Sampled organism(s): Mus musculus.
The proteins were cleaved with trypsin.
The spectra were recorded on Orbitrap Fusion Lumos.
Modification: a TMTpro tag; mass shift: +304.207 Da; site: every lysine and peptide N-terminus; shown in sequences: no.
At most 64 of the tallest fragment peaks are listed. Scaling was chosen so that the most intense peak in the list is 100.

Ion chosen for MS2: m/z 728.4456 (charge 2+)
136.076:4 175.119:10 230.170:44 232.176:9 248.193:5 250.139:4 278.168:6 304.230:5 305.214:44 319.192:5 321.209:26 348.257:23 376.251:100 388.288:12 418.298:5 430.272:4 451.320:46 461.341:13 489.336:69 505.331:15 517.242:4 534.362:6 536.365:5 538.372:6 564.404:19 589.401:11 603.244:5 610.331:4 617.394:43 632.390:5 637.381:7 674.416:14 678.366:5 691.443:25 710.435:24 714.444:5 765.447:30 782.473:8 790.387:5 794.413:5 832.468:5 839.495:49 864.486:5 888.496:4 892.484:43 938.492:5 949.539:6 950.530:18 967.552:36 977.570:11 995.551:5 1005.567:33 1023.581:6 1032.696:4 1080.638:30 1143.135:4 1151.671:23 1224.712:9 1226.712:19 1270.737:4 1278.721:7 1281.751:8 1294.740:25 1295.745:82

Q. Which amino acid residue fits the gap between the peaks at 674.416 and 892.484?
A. The gap equals 218.068 and corresponds to tryptophan (W) with dioxidation, which has a residue mass of 218.069.

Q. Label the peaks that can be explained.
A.
305.214: whole tag
348.257: a1
376.251: b1
451.320: y1
461.341: a2
489.336: b2
517.242: IQGW[Dioxidation] internal
564.404: y2
589.401: a3
617.394: b3
674.416: b4
765.447: y3-NH3
782.473: y3
839.495: y4
864.486: a5
892.484: b5
950.530: y5-NH3
967.552: y5
977.570: a6
1005.567: b6
1080.638: y6

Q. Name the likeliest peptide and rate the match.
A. AIQGW[Dioxidation]LK, 90%